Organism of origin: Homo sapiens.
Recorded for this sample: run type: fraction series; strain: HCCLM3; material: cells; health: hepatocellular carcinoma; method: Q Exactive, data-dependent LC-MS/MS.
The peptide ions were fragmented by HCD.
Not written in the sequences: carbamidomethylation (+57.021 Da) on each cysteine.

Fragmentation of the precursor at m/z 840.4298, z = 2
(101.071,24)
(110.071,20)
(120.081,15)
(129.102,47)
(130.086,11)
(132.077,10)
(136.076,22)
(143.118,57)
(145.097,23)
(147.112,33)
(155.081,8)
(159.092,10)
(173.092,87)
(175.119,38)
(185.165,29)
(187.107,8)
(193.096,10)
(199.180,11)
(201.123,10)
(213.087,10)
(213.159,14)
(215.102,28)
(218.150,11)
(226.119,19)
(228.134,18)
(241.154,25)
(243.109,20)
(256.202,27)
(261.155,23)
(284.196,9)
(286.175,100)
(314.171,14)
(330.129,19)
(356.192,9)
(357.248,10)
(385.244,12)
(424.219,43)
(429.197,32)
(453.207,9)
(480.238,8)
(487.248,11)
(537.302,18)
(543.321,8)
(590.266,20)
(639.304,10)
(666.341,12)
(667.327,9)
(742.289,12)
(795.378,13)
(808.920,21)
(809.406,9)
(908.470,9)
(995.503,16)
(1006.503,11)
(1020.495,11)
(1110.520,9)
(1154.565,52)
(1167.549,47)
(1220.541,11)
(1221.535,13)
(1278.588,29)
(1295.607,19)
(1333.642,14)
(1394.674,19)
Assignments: y1+ +K = 147.112; y2+ +N = 261.155; y3+ +Y = 424.219; y4+ +I = 537.302; y5+ +E = 666.341; y7+ +LE = 908.470; y8+ +S = 995.503; y9+ +D = 1110.520; y10+ +G = 1167.549; y11+ +Q = 1295.607; y12+ +V = 1394.674; b2+ +TA = 173.092; b3+ +I = 286.175; b4+ +V = 385.244; y1-H2O+ = 129.102; y1-NH3+ = 130.086; y11-NH3+ = 1278.588; y11-H2O++ = 639.304; b2-H2O+ = 155.081; a2+ = 145.097; a4+ = 357.248; internal-IV-CO = 185.165; internal-SL = 201.123; internal-IV = 213.159; internal-VQ = 228.134; internal-AIV = 284.196; Imm-Q = 101.071; Imm-Y = 136.076
Leading candidate: TAIVQGDSLEEIYNK, 0.99
Elemental formula: C73H118N18O27
Share of listed intensity explained: 53%
Backbone bonds with an ion: 12 of 14
Source protein: Disks large homolog 3 (DLG3, Q92796)
Neutral mass: 1678.845 Da
Stretches of unproven order: T1-A2, L9-E10